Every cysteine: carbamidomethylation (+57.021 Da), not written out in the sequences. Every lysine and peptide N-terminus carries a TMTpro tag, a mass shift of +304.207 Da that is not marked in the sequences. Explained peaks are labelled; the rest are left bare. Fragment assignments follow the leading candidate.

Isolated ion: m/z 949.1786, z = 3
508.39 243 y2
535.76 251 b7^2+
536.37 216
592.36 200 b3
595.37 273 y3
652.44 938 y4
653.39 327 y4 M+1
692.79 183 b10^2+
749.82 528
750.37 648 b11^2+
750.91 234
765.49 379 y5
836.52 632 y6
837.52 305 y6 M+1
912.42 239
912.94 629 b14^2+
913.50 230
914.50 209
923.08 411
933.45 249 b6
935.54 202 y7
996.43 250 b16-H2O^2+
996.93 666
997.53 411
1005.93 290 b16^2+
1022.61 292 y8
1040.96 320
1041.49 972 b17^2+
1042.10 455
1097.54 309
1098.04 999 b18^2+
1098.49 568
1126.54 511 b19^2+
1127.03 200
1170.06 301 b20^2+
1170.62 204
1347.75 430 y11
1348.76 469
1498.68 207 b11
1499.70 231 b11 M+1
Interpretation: ETGMPIHIAEDPLDSVALGSGK (0.99)
Formula: C112[13C]14H207N27[15N]4O40S
Theoretical neutral mass: 2844.5188 Da
Matched intensity: 64%
Cleavages seen: 12 of 21
Organism: Streptomyces formicae
Observed mass: 2844.514 Da
Order not fixed by the main ion series: E1-G3, M4-I6, I8-E10, P12-D14, G21-K22

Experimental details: Biological source: Streptomyces formicae. Sample conditions: material: whole-cell biomass; medium: SFM agar; time: 5 days growth. Peptides were generated by digestion with trypsin. Acquisition: CID on Orbitrap Eclipse. Fragment masses are of low resolution, good to about 0.5 m/z.